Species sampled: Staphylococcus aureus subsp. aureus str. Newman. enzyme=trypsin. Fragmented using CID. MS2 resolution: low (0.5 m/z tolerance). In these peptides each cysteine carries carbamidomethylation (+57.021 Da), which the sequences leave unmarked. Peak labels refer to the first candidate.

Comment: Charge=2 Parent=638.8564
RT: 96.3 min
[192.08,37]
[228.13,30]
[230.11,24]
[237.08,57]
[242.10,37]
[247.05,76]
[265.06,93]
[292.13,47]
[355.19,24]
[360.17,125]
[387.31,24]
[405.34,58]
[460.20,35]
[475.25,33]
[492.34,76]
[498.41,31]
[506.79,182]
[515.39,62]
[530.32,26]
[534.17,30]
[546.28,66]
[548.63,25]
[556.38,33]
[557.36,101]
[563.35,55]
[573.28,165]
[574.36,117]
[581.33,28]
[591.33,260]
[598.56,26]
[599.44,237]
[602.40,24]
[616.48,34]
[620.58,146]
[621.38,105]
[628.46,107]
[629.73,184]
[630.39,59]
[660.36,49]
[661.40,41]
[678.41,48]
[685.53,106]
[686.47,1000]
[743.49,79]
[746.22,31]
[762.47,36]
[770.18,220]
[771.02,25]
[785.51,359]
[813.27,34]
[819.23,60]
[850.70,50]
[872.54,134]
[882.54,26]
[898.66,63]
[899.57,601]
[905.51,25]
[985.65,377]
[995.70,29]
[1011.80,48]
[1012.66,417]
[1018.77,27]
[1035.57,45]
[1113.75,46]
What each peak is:
  242.10 y2 +SK(+8.01)
  355.19 y3 +L
  599.44 y5 +PF
  686.47 y6 +S
  785.51 y7 +V
  899.57 y8 +N
  1012.66 y9 +I
  506.79 y9²⁺
  1113.75 y10 +T
  557.36 y10²⁺
  265.06 b2 +YT
  492.34 b4 +IN
  591.33 b5 +V
  678.41 b6 +S
  1035.57 b9 +PFL
  581.33 y5-H2O
  882.54 y8-NH3
  995.70 y9-NH3
  360.17 b3-H2O
  475.25 b4-NH3
  573.28 b5-H2O
  660.36 b6-H2O
  905.51 b8-NH3
  563.35 a5
  629.73 p-H2O²⁺
Candidate peptides:
- YTINVSPFLSK(+8.01) [99%]
Modifications: a heavy SILAC label on K11
Molecular formula: C54[13C]6H93N11[15N]2O17
Theoretical neutral mass: 1275.6954 Da
Error: +2.2 ppm
Explained intensity: 62%
Backbone bonds with an ion: 8 of 10
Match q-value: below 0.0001